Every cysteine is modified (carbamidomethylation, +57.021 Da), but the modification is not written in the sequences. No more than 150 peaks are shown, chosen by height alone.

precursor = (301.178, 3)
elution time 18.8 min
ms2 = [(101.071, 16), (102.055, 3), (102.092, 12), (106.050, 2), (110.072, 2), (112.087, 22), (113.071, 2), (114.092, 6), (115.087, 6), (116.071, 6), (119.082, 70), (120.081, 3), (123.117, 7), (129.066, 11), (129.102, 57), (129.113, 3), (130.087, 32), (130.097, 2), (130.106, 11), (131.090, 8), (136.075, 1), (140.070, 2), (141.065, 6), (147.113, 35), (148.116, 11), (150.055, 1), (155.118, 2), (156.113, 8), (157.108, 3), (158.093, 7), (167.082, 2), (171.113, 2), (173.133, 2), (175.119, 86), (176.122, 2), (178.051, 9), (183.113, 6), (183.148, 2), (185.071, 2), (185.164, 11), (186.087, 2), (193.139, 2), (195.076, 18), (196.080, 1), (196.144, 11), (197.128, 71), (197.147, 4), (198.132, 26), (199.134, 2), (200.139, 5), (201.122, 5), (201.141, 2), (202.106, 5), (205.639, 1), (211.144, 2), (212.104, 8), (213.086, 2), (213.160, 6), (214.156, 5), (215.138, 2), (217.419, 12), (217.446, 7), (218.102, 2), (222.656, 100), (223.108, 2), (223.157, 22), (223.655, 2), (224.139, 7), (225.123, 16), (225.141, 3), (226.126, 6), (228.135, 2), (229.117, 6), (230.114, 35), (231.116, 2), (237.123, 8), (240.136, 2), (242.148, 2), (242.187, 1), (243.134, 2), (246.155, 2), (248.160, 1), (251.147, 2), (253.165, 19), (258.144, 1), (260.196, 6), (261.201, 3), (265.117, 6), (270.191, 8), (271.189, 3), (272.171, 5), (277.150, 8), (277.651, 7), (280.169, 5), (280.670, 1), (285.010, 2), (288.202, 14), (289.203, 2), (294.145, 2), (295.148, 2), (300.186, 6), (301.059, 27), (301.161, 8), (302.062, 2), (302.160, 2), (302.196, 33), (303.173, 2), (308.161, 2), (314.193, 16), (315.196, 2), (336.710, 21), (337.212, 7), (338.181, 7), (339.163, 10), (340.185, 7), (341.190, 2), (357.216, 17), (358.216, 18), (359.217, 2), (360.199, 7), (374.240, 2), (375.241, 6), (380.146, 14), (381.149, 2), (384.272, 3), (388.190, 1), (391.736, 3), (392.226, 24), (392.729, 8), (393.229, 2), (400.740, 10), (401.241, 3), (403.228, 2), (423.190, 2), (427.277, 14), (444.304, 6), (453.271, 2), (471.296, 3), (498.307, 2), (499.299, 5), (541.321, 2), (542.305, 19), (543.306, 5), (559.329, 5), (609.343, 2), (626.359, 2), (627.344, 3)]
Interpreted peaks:
  175.119 y1
  444.304 y3
  222.656 y3++
  559.329 y4
  280.169 y4++
  336.710 y5++
  400.740 y6++
  230.114 b2
  157.108 y1-H2O
  158.093 y1-NH3
  314.193 y2-NH3
  427.277 y3-NH3
  541.321 y4-H2O
  542.305 y4-NH3
  391.736 y6-H2O++
  392.226 y6-NH3++
  212.104 b2-H2O
  213.086 b2-NH3
  498.307 internal-LDLR
  101.071 imm(Q)
  112.087 imm(R-NH3)
  129.113 imm(R)
  176.122 y1 13C
  223.157 y3++ 13C
  231.116 b2 13C
  280.670 y4++ 13C
  315.196 y2-NH3 13C
  337.212 y5++ 13C
  392.729 y6-NH3++ 13C
  393.229 y6-NH3++ 13C2
  401.241 y6++ 13C
  543.306 y4-NH3 13C
Plausible peptides:
#1 TQLDLRR	near certain
Molecular formula: C37H68N14O12
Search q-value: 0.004
Protein: Phospholipid transfer protein (PLTP, P55058)
Protein positions: 386-392
Organism: Homo sapiens
Measured neutral mass: 900.512 Da

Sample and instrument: This sample is of Homo sapiens origin. Sample details: material: HDL from plasma; clinical group: healthy control (potential kidney donor). Enzyme: trypsin. The instrument used was Q Exactive.